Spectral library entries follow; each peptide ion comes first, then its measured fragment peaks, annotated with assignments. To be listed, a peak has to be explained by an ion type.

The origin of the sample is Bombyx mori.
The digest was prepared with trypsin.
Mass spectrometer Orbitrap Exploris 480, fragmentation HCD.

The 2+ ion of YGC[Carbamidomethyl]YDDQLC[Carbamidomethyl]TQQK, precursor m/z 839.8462
221.092	33	b2
257.161	24	y2-H2O
258.144	36	y2-NH3
275.170	25	y2
353.128	31	a3
381.124	100	b3
386.206	27	y3-NH3
403.230	18	y3
504.280	57	y4
664.311	99	y5
777.398	61	y6
888.425	26	y7-NH3
905.450	33	y7
1020.469	43	y8
1135.503	82	y9
1298.570	61	y10
1515.636	16	y12
Confidence: 0.99